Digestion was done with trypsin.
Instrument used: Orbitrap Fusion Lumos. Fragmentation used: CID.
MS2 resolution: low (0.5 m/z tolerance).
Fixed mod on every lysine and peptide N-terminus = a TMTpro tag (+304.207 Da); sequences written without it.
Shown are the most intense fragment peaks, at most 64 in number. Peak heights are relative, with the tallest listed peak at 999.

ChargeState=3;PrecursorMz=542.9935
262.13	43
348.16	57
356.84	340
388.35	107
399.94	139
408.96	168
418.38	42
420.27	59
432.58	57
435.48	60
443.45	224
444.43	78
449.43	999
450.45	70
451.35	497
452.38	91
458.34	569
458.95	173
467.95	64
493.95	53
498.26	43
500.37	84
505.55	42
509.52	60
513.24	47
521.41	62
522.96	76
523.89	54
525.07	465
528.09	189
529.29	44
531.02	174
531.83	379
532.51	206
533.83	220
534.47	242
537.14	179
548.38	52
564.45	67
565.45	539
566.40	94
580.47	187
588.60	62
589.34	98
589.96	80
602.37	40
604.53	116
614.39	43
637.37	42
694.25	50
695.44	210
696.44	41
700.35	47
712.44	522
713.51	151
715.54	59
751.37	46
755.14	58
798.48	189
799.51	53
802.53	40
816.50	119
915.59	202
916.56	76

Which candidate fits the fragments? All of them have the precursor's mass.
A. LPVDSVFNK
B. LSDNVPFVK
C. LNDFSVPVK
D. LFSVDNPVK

Answer: A, LPVDSVFNK.

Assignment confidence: high, 99%
Peaks accounted for: 399.94: b5-H2O^2, 408.96: b5^2, 418.38: b1, 449.43: b6-H2O^2, 451.35: y1, 452.38: y1 M+1, 458.34: b6^2, 531.83: b7^2, 537.14: parent-H2O^3, 565.45: y2, 566.40: y2 M+1, 614.39: b3, 695.44: y3-NH3, 696.44: y3-NH3 M+1, 712.44: y3, 713.51: y3 M+1, 798.48: b5-H2O, 799.51: b5-H2O M+1, 816.50: b5, 915.59: b6, 916.56: b6 M+1